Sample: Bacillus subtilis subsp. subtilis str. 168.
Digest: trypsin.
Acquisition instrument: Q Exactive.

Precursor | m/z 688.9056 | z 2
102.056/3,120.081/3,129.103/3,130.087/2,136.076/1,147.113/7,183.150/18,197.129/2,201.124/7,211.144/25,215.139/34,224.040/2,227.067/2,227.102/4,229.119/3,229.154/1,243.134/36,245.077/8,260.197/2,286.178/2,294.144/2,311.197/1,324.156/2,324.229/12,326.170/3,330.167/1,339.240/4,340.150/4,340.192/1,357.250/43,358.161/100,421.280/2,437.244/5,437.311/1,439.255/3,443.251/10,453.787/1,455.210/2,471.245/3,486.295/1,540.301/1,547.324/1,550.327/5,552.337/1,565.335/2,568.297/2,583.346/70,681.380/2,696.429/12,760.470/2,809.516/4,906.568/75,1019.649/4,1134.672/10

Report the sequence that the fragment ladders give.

At charge 2+, a precursor m/z of 688.9056 gives a neutral mass of 1375.797 Da.

y ladder (C-terminus first), start = water + proton (19.018):
y1 147.113: +128.095 = K
y2 260.197: +113.084 = L/I
y3 357.250: +97.053 = P
y4 486.295: +129.045 = E
y5 583.346: +97.051 = P
y6 696.429: +113.083 = L/I
y7 809.516: +113.087 = L/I
y8 906.568: +97.052 = P
y9 1019.649: +113.081 = L/I
y10 1134.672: +115.023 = D
From the last y ion to the intact peptide (MH+): 242.13 = perhaps E + L/I, or K + N (order unknown)

b ladder as read from the N-terminus, with a proton (1.007) as the base:
b2 243.134: +242.127 = perhaps E + L/I, or K + N (order unknown)
b3 358.161: +115.027 = D
b4 471.245: +113.084 = L/I
b5 568.297: +97.052 = P
b6 681.380: +113.083 = L/I

Together the steps give <242.127>DLPLLPEPLK, with each open stretch written as its mass. Each L may be isoleucine.

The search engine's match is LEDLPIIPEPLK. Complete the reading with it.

- LE: calculated 242.127, observed 242.127
Peptide mass: 1375.796 Da (calculated).

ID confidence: 0.99
Ions assigned:
358.161	b3
906.568	y8
583.346	y5
357.250	y3
243.134	b2
215.139	a2
211.144	LP internal
183.150	LP-28 internal
324.229	LPI internal
696.429	y6
1134.672	y10
443.251	a4
245.077	ED internal
201.124	DL-28 internal
147.113	y1
550.327	PIIPE internal
1019.649	y9
227.102	PE internal
809.516	y7
340.150	b3-18
339.240	y3-18
129.103	y1-18
229.119	DL internal
439.255	DLPI internal
326.170	DLP internal
102.056	imm E
471.245	b4
227.067	ED-18 internal
324.156	PEP internal
130.087	y1-17
455.210	EDLP internal
565.335	y5-18
568.297	b5
421.280	PIIP internal
681.380	b6
260.197	y2
437.311	LPII internal
453.787	y8(2+)
486.295	y4
540.301	a5
330.167	a3